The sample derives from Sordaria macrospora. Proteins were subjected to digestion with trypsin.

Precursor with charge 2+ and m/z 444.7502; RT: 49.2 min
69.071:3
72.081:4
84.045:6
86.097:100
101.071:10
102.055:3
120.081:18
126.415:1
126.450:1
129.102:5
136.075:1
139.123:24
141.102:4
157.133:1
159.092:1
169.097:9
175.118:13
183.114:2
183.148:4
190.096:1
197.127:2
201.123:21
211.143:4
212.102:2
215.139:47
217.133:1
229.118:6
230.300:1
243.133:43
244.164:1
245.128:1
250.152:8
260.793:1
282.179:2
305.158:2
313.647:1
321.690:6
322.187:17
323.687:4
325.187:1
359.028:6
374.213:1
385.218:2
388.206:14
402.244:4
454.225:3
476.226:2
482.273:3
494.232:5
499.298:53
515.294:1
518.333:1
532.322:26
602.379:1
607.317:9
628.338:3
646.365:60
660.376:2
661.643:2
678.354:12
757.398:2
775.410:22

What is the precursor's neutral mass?
887.486 Da, which is the difference m/z − 1.00728 multiplied by 2.

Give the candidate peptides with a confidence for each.
IEFPNLR
P(correct): 98%
Runners-up: none

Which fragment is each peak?
E-H2O immonium (84.045) | L/I immonium (86.097) | E immonium (102.055) | F immonium (120.081) | y1 (175.118) | int PN (212.102) | a2 (215.139) | int FP-CO (217.133) | b2 (243.133) | int FP (245.128) | y4²⁺ (250.152) | y5²⁺ (323.687) | int PNL (325.187) | y3-NH3 (385.218) | y6²⁺ (388.206) | y3 (402.244) | y4-NH3 (482.273) | y4 (499.298) | y5 (646.365) | y6-H2O (757.398) | y6 (775.410)

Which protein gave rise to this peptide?
26S proteasome regulatory subunit 6B homolog (SMACR_03700, A0A8S9A389), residues 331 to 337.

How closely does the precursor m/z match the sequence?
The error is -0.7 ppm, given a calculated m/z of 444.7505.

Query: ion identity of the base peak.
m/z: 86.097 | Ion: L/I immonium | Description: the immonium ion of leucine or isoleucine